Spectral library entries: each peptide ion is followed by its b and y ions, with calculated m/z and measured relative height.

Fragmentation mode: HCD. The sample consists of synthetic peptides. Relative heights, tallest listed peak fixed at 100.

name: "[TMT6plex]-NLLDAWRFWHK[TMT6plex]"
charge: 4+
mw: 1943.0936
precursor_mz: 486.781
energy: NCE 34
mass_to_charge: [257.17, 344.21, 350.21, 376.28, 396.89, 420.57, 423.74, 457.30, 458.91, 496.61, 501.80, 513.33, 523.62, 549.82, 570.38, 594.84, 623.35, 630.35, 685.41, 687.87, 699.41, 716.39, 744.41, 756.45, 846.48]
RelativeIntensity: [20, 39, 2, 48, 3, 42, 1, 100, 8, 3, 8, 17, 3, 8, 8, 22, 9, 31, 23, 77, 1, 10, 5, 2, 1]
assignment: ["y2²⁺", "b1", "y3²⁺", "y1", "y6³⁺", "y7³⁺", "y4²⁺", "b2", "y8³⁺", "y9³⁺", "y5²⁺", "y2", "b10³⁺", "b7²⁺", "b3", "y6²⁺", "b8²⁺", "y7²⁺", "b4", "y8²⁺", "y3", "b9²⁺", "y9²⁺", "b5", "y4"]

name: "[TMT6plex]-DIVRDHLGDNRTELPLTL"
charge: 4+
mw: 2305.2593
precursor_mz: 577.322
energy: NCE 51
mass_to_charge: [132.10, 233.15, 345.20, 357.23, 414.74, 458.28, 483.27, 507.61, 531.95, 539.81, 541.29, 557.35, 568.32, 583.98, 584.31, 586.32, 625.84, 682.86, 811.43, 828.48]
RelativeIntensity: [100, 70, 73, 26, 75, 53, 32, 18, 26, 18, 6, 32, 18, 8, 38, 17, 85, 31, 58, 12]
assignment: ["y1", "y2", "b1", "b4²⁺", "b5²⁺", "b2", "b6²⁺", "b11³⁺", "y14³⁺", "b7²⁺", "b12³⁺", "b3", "b8²⁺", "y15³⁺", "b13³⁺", "y10²⁺", "b9²⁺", "b10²⁺", "b12²⁺", "b5"]

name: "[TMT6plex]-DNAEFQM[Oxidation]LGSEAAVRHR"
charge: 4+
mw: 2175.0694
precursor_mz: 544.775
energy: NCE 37
mass_to_charge: [175.12, 312.18, 319.70, 345.20, 355.21, 419.74, 459.24, 463.25, 468.28, 491.76, 530.28, 548.30, 621.82, 638.38, 659.32, 685.85, 806.39, 934.45]
RelativeIntensity: [48, 9, 1, 8, 11, 2, 30, 7, 1, 55, 49, 39, 14, 3, 100, 3, 13, 5]
assignment: ["y1", "y2", "y5²⁺", "b1", "y6²⁺", "y7²⁺", "b2", "y8²⁺", "y3", "y9²⁺", "b3", "y10²⁺", "y11²⁺", "y5", "b4", "y12²⁺", "b5", "b6"]

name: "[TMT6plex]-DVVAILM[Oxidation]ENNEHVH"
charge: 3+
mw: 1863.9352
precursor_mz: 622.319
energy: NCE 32
mass_to_charge: [156.08, 255.15, 261.13, 345.20, 375.17, 392.20, 439.69, 444.27, 513.21, 521.25, 543.33, 569.75, 614.37, 635.29, 727.46, 749.33, 805.91, 840.54, 855.44, 878.38, 987.57, 1025.41, 1138.49]
RelativeIntensity: [23, 5, 4, 2, 1, 7, 1, 9, 7, 4, 24, 7, 100, 6, 72, 11, 2, 14, 1, 14, 1, 12, 5]
assignment: ["y1", "y2", "y4²⁺", "b1", "y6²⁺", "y3", "y7²⁺", "b2", "y8²⁺", "y4", "b3", "y9²⁺", "b4", "y5", "b5", "y6", "b12²⁺", "b6", "b13²⁺", "y7", "b7", "y8", "y9"]

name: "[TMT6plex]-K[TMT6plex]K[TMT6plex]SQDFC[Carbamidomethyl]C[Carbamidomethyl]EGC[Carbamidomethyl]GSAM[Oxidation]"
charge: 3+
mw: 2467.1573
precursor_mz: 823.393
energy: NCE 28
mass_to_charge: [166.05, 237.09, 294.22, 324.12, 381.14, 472.85, 516.36, 541.17, 580.39, 587.43, 598.20, 637.91, 711.44, 727.24, 791.45, 871.47, 887.27, 935.99, 964.50, 1044.52, 1073.03, 1116.54, 1152.06, 1194.37, 1274.80]
RelativeIntensity: [100, 68, 1, 16, 16, 5, 2, 8, 6, 1, 14, 57, 15, 2, 17, 13, 2, 43, 29, 35, 40, 65, 62, 3, 2]
assignment: ["y1", "y2", "b1²⁺", "y3", "y4", "b2²⁺", "b3²⁺", "y5", "b4²⁺", "b1", "y6", "b5²⁺", "b6²⁺", "y7", "b7²⁺", "b8²⁺", "y8", "b9²⁺", "b10²⁺", "b11²⁺", "b12²⁺", "b13²⁺", "b14²⁺", "y10", "b5"]

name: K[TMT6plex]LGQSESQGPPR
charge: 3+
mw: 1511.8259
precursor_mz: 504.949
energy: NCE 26
mass_to_charge: [175.12, 369.22, 372.23, 426.25, 471.35, 528.37, 554.30, 641.34, 656.43, 770.38, 857.41]
RelativeIntensity: [10, 40, 20, 100, 80, 40, 30, 100, 30, 40, 70]
assignment: ["y1", "y3", "b5²⁺", "y4", "b2", "b3", "y5", "y6", "b4", "y7", "y8"]